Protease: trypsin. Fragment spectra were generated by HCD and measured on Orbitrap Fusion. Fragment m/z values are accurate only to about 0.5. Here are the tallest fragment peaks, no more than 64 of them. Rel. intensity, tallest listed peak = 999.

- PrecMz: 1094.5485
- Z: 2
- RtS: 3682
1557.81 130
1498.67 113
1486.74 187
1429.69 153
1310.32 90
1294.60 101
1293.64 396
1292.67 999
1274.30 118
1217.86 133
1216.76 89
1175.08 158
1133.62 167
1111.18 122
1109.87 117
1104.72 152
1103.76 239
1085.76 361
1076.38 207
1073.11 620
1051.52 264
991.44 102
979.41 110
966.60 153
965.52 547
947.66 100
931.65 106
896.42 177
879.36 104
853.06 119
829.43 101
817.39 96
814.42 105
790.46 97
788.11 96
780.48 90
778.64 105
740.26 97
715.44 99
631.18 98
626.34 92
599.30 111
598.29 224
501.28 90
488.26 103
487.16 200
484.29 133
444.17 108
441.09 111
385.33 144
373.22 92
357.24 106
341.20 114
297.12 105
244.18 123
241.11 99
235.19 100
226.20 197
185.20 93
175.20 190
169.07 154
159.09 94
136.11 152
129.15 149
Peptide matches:
- [Carbamyl]-TNPQFAGHPFGTTVTAETLR, probability 80%
- other, probability 20%
Identified fragments: 175.20 y1, 241.11 b2-H2O, 484.29 b4, 501.28 y4-NH3, 598.29 y11^2+, 631.18 b5, 715.44 y13^2+, 853.06 y16^2+, 879.36 b8-NH3, 896.42 b8, 965.52 y18^2+, 991.44 y9, 1085.76 prec-H2O^2+, 1292.67 y12, 1293.64 y12 13C, 1429.69 y13, 1486.74 y14, 1498.67 b14, 1557.81 y15